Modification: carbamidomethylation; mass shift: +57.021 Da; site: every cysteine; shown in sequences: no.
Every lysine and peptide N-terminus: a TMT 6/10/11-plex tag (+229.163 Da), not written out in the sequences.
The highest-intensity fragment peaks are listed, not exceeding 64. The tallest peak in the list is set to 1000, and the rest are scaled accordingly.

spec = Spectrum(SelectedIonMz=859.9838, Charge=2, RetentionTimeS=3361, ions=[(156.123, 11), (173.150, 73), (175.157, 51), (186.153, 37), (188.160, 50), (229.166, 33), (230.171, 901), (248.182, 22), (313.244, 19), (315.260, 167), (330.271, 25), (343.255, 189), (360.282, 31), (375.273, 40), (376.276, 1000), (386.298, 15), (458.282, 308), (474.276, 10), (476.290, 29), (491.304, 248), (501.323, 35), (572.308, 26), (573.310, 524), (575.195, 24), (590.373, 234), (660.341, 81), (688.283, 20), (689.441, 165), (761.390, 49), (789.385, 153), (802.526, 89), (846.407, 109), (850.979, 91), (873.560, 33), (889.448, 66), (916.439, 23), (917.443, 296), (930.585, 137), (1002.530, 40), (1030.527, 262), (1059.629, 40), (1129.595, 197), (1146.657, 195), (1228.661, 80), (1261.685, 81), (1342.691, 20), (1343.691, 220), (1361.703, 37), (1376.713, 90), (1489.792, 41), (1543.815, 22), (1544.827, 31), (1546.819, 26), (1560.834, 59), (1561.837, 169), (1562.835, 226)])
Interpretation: IDDSEGAIVVDK
Chance of being right: 99%
Other candidates: none
Mods: only the fixed ones; Explained intensity: 84%; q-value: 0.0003; Protein match: Cofilin 1 (non-muscle), like (cfl1l, I3JUP2); Protein positions: 38-49; Protein's organism: Oreochromis niloticus
Annotation:
  376.28 y1
  491.30 y2
  590.37 y3
  689.44 y4
  802.53 y5
  873.56 y6
  930.59 y7
  1059.63 y8
  1146.66 y9
  1261.69 y10
  1376.71 y11
  343.26 b1
  458.28 b2
  573.31 b3
  660.34 b4
  789.39 b5
  846.41 b6
  917.44 b7
  1030.53 b8
  1129.60 b9
  1228.66 b10
  1343.69 b11
  474.28 y2-NH3
  315.26 a1
  761.39 a5
  889.45 a7
  1002.53 a8
  850.98 prec-H2O 2+
  230.17 whole tag

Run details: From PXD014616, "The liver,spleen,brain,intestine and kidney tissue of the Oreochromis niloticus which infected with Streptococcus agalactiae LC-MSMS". Sample organism: Oreochromis niloticus niloticus. Experimental condition: fraction: 5. enzyme=trypsin. How were the spectra acquired? On Q Exactive, using HCD.